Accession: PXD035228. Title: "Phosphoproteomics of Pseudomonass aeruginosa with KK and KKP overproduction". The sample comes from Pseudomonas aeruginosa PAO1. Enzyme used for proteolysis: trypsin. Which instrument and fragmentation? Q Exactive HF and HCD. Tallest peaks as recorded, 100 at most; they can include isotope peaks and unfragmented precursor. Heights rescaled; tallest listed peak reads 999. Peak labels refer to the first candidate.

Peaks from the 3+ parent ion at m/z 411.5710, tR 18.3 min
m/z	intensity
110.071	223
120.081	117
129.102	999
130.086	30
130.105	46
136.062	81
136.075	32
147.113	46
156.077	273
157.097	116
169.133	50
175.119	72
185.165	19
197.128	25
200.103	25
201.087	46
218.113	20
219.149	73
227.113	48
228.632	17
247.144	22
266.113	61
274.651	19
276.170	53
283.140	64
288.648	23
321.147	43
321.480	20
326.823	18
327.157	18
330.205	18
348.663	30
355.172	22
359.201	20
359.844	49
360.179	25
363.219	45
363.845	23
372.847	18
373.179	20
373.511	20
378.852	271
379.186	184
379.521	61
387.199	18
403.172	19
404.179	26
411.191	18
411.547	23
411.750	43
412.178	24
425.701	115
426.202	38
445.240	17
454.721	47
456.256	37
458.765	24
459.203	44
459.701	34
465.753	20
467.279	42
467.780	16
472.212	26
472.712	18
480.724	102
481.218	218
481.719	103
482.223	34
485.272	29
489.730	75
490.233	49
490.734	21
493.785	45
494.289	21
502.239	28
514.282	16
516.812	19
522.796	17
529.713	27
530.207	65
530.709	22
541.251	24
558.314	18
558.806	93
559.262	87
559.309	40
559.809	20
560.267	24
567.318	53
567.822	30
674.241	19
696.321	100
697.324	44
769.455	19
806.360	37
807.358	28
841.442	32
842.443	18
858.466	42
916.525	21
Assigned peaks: y2 +QA 218.113, y8 858.466, y9(2+) +K 493.785, y10(2+) +F 567.318, b2 +VF 247.144, b8 916.525, b8(2+) 458.765, y2-H2O 200.103, y2-NH3 201.087, y8-NH3 841.442, y9-NH3(2+) 485.272, y10-H2O(2+) 558.314, y10-NH3(2+) 558.806, b4-NH3 445.240, a2 219.149, F immonium 120.081, y9(2+)+i 494.289, y10-NH3(2+)+i 559.309, y10-NH3(2+)+2i 559.809, y10(2+)+i 567.822, y8-NH3+i 842.443
Candidate peptides:
  VFKSTQKPVQA (0.90)
Calculated mass: 1231.6925 Da; Error: -1.1 ppm; Share of listed intensity explained: 14%; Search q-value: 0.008; Source protein: Large ribosomal subunit protein uL24 (rplX, Q9HWE6); Position in protein: 94-104; Residues the ladder does not order: S4-P8, Q10-A11